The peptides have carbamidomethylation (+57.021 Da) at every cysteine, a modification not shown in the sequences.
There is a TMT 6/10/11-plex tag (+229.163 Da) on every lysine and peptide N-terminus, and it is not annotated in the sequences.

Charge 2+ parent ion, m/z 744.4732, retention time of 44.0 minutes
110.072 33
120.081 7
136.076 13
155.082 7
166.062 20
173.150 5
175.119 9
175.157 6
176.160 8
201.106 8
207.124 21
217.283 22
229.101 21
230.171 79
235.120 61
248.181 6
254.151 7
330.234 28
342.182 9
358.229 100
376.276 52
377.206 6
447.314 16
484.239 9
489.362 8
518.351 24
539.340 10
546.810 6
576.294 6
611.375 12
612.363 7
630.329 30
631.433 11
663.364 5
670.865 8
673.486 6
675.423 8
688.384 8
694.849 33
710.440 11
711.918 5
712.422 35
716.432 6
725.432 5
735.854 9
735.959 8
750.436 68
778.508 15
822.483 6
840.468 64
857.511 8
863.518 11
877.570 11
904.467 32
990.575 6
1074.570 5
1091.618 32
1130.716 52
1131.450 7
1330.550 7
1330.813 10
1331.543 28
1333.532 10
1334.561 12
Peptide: QPGVVFIAAK - secure
Molecular formula: C65[13C]8H120N14[15N]2O16; Theoretical neutral mass: 1486.9277 Da; Mass error: +2.8 ppm; Explained intensity: 37%; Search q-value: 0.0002; Protein: Cathepsin D (Ctsd, P24268); Residues: 180-189; Protein's organism: Rattus norvegicus; Stretches of unproven order: P2-V4
Explained peaks: imm(F) = 120.081, whole tag = 230.171, int(PGV) = 254.151, a_1 = 330.234, b_1 = 358.229, y_1 = 376.276, y_2 = 447.314, y_3 = 518.351, b_4 = 611.375, y_4 = 631.433, b_5 = 710.440, parent-NH3²⁺ = 735.959, y_5 = 778.508, b_6 = 857.511, y_6 = 877.570, y_9 = 1130.716
Apparently also in the isolation window: M(ox)LEGLDPHPMLPNYK, 3+, precursor 743.73. Ions: y_2 = 539.340, y_4 = 750.436, y_5 = 863.518, b_6 = 904.467, y_7 = 1091.618

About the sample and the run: The sample analysed here came from Rattus norvegicus. The sample: material: adenohypophysis; multiplexed conditions: negative control and GnRH (gonadorelin) treated. For digestion, trypsin was used. Instrument: Q Exactive HF; fragmentation: HCD.